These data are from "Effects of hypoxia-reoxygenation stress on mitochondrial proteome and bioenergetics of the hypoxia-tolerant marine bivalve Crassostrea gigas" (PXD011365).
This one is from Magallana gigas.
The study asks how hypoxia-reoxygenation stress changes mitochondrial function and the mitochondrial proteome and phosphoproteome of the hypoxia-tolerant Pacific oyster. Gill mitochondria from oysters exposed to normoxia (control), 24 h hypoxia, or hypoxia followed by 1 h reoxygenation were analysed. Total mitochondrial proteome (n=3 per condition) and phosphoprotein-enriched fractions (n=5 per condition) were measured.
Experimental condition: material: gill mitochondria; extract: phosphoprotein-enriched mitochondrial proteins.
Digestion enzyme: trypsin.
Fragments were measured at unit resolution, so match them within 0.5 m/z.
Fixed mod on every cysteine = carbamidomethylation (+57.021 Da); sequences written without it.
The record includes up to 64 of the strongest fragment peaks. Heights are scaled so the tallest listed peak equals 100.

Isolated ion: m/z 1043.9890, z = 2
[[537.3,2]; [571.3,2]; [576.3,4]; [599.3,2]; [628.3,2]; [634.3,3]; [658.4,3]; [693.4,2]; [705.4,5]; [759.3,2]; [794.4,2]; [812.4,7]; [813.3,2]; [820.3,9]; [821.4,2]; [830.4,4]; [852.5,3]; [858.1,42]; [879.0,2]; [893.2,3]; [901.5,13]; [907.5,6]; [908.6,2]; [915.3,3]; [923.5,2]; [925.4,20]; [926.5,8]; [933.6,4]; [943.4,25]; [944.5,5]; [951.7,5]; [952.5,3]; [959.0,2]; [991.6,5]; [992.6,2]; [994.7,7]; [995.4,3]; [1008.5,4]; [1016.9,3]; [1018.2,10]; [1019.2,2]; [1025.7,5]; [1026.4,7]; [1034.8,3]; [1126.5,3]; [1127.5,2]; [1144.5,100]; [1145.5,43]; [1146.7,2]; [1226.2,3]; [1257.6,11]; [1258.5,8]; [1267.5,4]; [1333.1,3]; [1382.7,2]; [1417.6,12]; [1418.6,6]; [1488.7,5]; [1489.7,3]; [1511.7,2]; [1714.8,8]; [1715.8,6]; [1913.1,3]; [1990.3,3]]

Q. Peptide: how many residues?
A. Number of residues: 19.

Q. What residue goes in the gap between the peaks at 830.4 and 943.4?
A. Gap of 113.0 observed, consistent with residue mass 113.1 for leucine or isoleucine (L/I).

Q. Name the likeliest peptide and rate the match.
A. ALTSPEACIPNLDETNADR
Posterior probability: 99%
Could also be: nothing close

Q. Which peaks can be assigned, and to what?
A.
1144.5: y10+
1145.5: y10+ iso1
858.1: y15++
943.4: b9+
925.4: b9-H2O+
901.5: y16++
1417.6: y12+
1257.6: y11+
820.3: y7+
926.5: b9-H2O+ iso1
1258.5: y11+ iso1
1714.8: y15+
812.4: b8-H2O+
1715.8: y15+ iso1
1418.6: y12+ iso1
1488.7: y13+
705.4: y6+
944.5: b9+ iso1
1008.5: y18++
830.4: b8+
1267.5: b12+
576.3: y5+
1489.7: y13+ iso1
571.3: a6+
1382.7: b13+
821.4: y7+ iso1
1511.7: b14+
599.3: b6+

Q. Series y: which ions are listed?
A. y5, y6, y7, y10, y11, y12, y13, y15, y16 and y18.

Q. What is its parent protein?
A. Ras GTPase-activating-like protein IQGAP1 (A0A8W8HRH0), residues 476 to 494; number of other genes with the same peptide: 1.

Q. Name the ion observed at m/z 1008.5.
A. Peak m/z 1008.5 -> y18++: the last 18 residues (LTSPEACIPNLDETNADR), charge 2+.

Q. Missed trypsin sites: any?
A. The peptide contains none.